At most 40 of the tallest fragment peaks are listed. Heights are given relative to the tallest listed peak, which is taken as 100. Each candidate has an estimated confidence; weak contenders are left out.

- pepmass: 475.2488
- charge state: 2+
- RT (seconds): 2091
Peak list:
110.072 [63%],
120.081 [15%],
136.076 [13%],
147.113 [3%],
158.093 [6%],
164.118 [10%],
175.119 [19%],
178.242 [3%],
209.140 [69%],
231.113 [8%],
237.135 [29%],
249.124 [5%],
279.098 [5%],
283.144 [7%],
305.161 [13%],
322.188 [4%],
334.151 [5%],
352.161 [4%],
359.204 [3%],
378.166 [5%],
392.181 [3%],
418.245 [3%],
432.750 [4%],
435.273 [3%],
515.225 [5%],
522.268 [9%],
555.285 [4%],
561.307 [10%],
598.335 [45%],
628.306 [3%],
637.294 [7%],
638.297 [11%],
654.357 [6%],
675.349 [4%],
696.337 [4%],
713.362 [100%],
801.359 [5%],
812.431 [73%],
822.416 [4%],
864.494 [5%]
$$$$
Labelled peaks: Imm-H = 110.072 | Imm-F = 120.081 | Imm-Y = 136.076 | y1-NH3 = 158.093 | y1 = 175.119 | a2 = 209.140 | b2 = 237.135 | internal DY = 279.098 | y2-NH3 = 305.161 | y2 = 322.188 | b3-H2O = 334.151 | b3 = 352.161 | internal VDY = 378.166 | internal DYI = 392.181 | y3-NH3 = 418.245 | y3 = 435.273 | b4 = 515.225 | y4 = 598.335 | b5 = 628.306 | y5-NH3 = 696.337 | y5 = 713.362 | y6 = 812.431
Candidate peptides:
* HVDYIFR - 99%
Theoretical neutral mass: 948.4818 Da
Share of listed intensity explained: 82%
Backbone bonds with an ion: 6 of 6
Observed mass: 948.483 Da
Residues whose order the peaks leave open: none

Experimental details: Species: Moorella thermoacetica ATCC 39073. Recorded for this sample: strain: ATCC 39073. Protein cleavage by trypsin. For these measurements the instrument was Orbitrap Fusion Lumos and fragmentation was done by HCD.